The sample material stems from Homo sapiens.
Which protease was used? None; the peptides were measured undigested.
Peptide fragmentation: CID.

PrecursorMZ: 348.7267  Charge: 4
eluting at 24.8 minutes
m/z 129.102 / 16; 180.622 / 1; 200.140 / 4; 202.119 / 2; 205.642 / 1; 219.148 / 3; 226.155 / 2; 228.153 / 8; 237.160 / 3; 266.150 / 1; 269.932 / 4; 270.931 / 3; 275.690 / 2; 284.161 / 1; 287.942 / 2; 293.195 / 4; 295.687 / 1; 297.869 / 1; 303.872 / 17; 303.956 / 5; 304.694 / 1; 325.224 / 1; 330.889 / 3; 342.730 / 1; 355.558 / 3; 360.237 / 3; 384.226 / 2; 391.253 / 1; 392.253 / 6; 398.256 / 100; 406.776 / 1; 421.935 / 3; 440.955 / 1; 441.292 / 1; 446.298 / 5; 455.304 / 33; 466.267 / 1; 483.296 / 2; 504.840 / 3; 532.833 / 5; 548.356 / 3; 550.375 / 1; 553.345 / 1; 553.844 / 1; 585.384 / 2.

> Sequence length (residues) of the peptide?
Length: 13 residues.

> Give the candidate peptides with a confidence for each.
AKPSVPKVPKGRK
Confidence in the match: firm

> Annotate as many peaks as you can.
  360.237 y(3)
  180.622 y(3)++
  585.384 y(5)
  293.195 y(5)++
  342.730 y(6)++
  406.776 y(7)++
  455.304 y(8)++
  303.872 y(8)+++
  504.840 y(9)++
  548.356 y(10)++
  398.256 y(11)+++
  440.955 y(12)+++
  200.140 b(2)
  384.226 b(4)
  483.296 b(5)
  129.102 y(1)-H2O
  466.267 b(5)-NH3
  226.155 internal KP
  266.150 internal PSV-H2O
  284.161 internal PSV
  325.224 internal VPK
  550.375 internal PKVPK
  441.292 y(12)+++ iso1